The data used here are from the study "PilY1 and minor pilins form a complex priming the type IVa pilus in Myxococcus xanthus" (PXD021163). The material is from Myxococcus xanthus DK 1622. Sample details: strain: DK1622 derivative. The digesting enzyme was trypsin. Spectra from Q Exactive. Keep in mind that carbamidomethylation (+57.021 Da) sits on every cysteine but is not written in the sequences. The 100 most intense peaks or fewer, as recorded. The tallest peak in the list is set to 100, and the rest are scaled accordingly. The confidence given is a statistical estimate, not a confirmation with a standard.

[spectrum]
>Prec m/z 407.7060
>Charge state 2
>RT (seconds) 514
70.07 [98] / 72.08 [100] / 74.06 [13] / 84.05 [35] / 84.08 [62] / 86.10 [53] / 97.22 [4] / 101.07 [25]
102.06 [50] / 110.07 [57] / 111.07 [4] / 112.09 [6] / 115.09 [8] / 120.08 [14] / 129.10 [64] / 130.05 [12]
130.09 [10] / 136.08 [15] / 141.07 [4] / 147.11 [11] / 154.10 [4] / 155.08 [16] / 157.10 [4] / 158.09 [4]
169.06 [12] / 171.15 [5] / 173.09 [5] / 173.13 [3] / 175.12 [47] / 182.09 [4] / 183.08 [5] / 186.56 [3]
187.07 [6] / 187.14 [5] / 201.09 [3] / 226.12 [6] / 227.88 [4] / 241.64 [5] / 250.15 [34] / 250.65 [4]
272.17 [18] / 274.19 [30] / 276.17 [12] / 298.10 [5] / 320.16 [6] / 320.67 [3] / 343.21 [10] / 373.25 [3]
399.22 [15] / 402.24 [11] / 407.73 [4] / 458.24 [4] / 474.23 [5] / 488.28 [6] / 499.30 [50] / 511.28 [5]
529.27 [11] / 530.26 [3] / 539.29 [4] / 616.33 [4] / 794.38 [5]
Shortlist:
  EGEPQVR (99%)
PTMs: none
Calculated mass: 813.3981 Da
Explained intensity: 51%
Bonds covered: 5 of 6
Protein match: Aminopeptidase N (MXAN_0644, Q1DEL1)
Protein's organism: Myxococcus xanthus
Residues the ladder does not order: E1-G2
Fragment matches: 70.07 = Imm-P | 72.08 = Imm-V | 84.05 = Imm-E-18 | 101.07 = Imm-Q | 102.06 = a1 | 112.09 = Imm-R-17 | 158.09 = y1-17 | 169.06 = b2-18 | 175.12 = y1 | 187.07 = b2 | 226.12 = int(PQ) | 241.64 = y4-17^2 | 250.15 = y4^2 | 250.65 = y4^2 isotope | 274.19 = y2 | 298.10 = b3-18 | 402.24 = y3 | 499.30 = y4